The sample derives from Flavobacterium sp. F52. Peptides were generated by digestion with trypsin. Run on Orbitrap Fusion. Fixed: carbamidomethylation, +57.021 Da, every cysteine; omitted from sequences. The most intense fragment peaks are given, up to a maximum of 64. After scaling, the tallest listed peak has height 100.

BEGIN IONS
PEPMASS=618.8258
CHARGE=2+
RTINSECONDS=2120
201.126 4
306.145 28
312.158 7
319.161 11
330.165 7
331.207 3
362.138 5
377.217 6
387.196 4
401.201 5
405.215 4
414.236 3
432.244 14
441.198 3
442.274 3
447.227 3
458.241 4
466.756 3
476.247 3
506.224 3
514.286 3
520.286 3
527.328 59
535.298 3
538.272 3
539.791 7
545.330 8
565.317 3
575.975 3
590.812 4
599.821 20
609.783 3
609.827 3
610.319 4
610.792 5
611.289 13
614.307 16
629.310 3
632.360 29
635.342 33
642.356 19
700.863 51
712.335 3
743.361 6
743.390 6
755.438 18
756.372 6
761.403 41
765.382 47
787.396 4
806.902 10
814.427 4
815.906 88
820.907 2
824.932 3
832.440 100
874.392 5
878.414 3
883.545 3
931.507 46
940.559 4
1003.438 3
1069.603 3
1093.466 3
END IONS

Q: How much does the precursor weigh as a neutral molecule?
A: 1235.637 Da, found by subtracting 1.00728 from the m/z and multiplying the difference by 2.

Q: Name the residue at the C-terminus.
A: That is lysine (K).

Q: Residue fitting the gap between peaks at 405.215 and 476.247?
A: It works out to 71.032, which fits alanine (A) (residue mass 71.037).

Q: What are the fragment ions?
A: 319.161 (y3 +DGK), 432.244 (y4 +L), 545.330 (y5 +L), 632.360 (y6 +S), 761.403 (y7 +E), 832.440 (y8 +A), 931.507 (y9 +V), 539.791 (y10++ +F), 306.145 (b3 +TGF), 405.215 (b4 +V), 476.247 (b5 +A), 414.236 (y4-H2O), 743.390 (y7-H2O), 814.427 (y8-H2O), 458.241 (b5-H2O), 787.396 (b8-H2O), 377.217 (a4), 609.827 (precursor-H2O++), 610.319 (precursor-NH3++), 330.165 (internal-ESL), 401.201 (internal-AESL), 447.227 (internal-FVAE)

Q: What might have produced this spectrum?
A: TGFVAESLLDGK (85%) or TGFVAESLIDGK (15%)

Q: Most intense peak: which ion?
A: m/z 832.440: y8, the last 8 residues (AESLLDGK), charge 1+.

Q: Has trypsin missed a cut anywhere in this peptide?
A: The peptide contains none.

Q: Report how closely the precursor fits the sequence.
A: The m/z should be 618.8272 in theory, so the error is -2.2 ppm.